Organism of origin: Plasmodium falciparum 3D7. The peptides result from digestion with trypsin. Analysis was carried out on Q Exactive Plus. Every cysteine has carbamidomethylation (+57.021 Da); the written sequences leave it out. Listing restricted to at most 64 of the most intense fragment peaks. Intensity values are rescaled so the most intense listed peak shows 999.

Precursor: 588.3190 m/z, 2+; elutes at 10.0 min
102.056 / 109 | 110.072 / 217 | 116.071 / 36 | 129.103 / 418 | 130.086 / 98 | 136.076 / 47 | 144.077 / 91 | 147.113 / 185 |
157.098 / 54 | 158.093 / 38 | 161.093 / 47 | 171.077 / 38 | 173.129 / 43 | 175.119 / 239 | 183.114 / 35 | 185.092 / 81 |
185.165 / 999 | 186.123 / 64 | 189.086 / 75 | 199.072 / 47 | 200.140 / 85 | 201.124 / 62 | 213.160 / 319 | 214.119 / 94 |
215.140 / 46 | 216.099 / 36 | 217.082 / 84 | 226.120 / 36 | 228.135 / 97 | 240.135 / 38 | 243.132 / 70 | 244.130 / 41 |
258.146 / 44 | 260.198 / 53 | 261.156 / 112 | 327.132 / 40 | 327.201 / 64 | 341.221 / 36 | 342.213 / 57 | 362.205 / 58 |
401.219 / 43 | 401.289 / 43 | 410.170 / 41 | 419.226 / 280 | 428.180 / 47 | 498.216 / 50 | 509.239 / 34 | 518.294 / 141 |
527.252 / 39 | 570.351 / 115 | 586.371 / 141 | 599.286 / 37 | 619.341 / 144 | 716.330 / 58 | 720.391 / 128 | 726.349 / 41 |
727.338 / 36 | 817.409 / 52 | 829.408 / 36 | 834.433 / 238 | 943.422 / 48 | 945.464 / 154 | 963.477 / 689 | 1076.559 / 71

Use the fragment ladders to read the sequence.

The neutral mass calculated from the precursor m/z 588.3190 and charge 2+ is 1174.623 Da.

y ions in order from the C-terminus, measured from water plus a proton (19.018):
y1 147.113: +128.095 = K
y2 261.156: +114.043 = N
y3 362.205: +101.049 = T
y4 419.226: +57.021 = G
y5 518.294: +99.068 = V
y6 619.341: +101.047 = T
y7 720.391: +101.050 = T
y8 834.433: +114.042 = N
y9 963.477: +129.044 = E
y10 1076.559: +113.082 = L/I
Spacing between the final y ion and MH+: 99.07 = V

The matching sequence is VIENTTVGTNK, which has a calculated mass of 1174.619 Da. The steps do not tell L from I, so the letters chosen there are not shown by the ladders.

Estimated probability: 99%
Annotation: {"y1": 147.113, "y2": 261.156, "y3": 362.205, "y4": 419.226, "y5": 518.294, "y6": 619.341, "y7": 720.391, "y8": 834.433, "y9": 963.477, "y10": 1076.559, "b2": 213.160, "y1-H2O": 129.103, "y1-NH3": 130.086, "y2-NH3": 244.130, "y4-H2O": 401.219, "y8-NH3": 817.409, "y9-H2O": 945.464, "a2": 185.165, "VG internal": 157.098, "TV-CO internal": 173.129, "TV-H2O internal": 183.114, "TV internal": 201.124, "IE-CO internal": 215.140, "NT internal": 216.099, "TVG-H2O internal": 240.135, "IE internal": 243.132, "TVG internal": 258.146, "Imm-E": 102.056}